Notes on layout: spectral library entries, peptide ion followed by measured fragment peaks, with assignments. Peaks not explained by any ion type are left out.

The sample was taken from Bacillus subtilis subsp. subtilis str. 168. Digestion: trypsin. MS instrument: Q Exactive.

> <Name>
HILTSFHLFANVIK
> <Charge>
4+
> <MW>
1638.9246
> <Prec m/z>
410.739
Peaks
> 110.072/100 immonium H
> 120.081/29 immonium F
> 129.103/26 y1-H2O
> 130.086/27 y1-NH3
> 147.113/46 y1
> 180.136/2 y3 2+
> 186.088/2 AN internal
> 186.124/6 NV-CO internal
> 214.119/6 NV internal
> 223.155/50 a2
> 251.151/49 b2
> 260.197/28 y2
> 285.135/6 FH internal
> 346.224/47 b3-H2O
> 354.155/2 SFH-H2O internal
> 359.265/9 y3
> 364.235/15 b3
> 372.167/7 SFH internal
> 447.275/6 b4-H2O
> 473.307/6 y4
> 485.251/3 SFHL internal
> 527.317/4 y5-NH3
> 548.800/9 b9 2+
> 579.826/3 y10-NH3 2+
> 674.394/5 y6-NH3
> 681.371/14 b6-H2O
> 699.386/8 b6
> 787.473/3 y7-NH3
> 836.442/57 b7
> 924.533/11 y8-NH3
> 949.522/34 b8
//
P(correct): 99%